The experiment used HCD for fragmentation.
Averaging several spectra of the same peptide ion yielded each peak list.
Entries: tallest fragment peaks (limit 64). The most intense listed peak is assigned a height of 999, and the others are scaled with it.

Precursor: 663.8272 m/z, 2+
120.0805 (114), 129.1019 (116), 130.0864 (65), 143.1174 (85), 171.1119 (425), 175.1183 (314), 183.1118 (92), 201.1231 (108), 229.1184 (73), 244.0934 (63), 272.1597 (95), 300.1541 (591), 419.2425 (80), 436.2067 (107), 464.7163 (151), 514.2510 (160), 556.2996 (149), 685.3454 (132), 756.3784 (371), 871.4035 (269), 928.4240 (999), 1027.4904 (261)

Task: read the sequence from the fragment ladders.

Precursor m/z 663.8272 at 2+ works out to 1325.640 Da neutral mass.

y ions, from the C-terminus, starting at water plus a proton (19.018):
y1 175.1183: +156.1005 = R
y3 419.2425: +244.1242 = possibly F + P, or L/I + M
y4 556.2996: +137.0571 = H
y5 685.3454: +129.0458 = E
y6 756.3784: +71.0330 = A
y7 871.4035: +115.0251 = a mass that would fit D
y8 928.4240: +57.0205 = G
y9 1027.4904: +99.0664 = V
Step from the final y ion to the whole peptide (MH+): 299.16 = possibly L/I + W

b-ion series, N-terminus onward, starting at 1.007 (a proton):
b2 171.1119: +170.1046 = possibly A + V, or G + L/I
b3 300.1541: +129.0422 = E

Result: {170.1046}EVG{115.0251}AEH{244.1242}R, incomplete where a mass is shown.

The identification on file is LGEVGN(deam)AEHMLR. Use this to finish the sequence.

170.1046 = LG (calculated 170.106)
115.0251 = N(deam) (calculated 115.027)
244.1242 = ML (calculated 244.125)
Its calculated mass is 1325.640 Da, and the precursor gives 1325.640.

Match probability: 99%
Fragment annotation: a2 143.12 | b2 171.11 | y1 175.12 | int. EV-CO 201.12 | int. EV 229.12 | int. GN(deam)A 244.09 | a3 272.16 | b3 300.15 | y3 419.24 | y7(2+) 436.21 | y8(2+) 464.72 | y9(2+) 514.25 | y4 556.30 | y5 685.35 | y6 756.38 | y7 871.40 | y8 928.42 | y9 1027.49